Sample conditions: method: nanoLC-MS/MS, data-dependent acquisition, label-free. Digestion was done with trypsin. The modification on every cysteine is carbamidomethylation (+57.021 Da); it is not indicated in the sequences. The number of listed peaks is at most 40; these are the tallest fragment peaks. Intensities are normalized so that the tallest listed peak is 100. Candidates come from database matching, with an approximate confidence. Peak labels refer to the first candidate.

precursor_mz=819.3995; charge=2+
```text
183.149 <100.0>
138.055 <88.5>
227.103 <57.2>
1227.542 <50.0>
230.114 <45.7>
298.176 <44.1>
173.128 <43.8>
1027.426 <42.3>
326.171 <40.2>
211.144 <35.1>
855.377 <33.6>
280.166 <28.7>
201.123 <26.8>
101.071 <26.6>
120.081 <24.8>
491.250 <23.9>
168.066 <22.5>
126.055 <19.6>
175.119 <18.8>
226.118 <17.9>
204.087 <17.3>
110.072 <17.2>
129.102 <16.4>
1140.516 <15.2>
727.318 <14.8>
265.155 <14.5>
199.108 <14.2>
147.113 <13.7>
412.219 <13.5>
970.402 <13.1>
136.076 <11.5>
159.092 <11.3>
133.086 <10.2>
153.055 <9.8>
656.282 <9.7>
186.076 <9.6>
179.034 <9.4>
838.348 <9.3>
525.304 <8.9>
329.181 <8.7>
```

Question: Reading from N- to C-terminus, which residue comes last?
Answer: The residue is arginine (R).

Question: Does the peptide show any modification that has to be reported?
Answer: No, there is none to report.

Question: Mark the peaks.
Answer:
175.12 → y1
656.28 → y5
727.32 → y6
855.38 → y7
970.40 → y8
1027.43 → y9
1140.52 → y10
1227.54 → y11
201.12 → b2
298.18 → b3
838.35 → y7-NH3
280.17 → b3-H2O
173.13 → a2
101.07 → imm Q
120.08 → imm F

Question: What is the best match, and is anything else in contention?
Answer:
1. SLPISLGDQASFSCR (99%)

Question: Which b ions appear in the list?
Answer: b2 and b3.

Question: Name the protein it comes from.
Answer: Ig-like domain-containing protein (ENSRNOG00000068381, A0A8I6A7L1), residues 10 to 24.

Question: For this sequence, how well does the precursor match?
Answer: Error in ppm: -2.1 (calculated m/z 819.4012).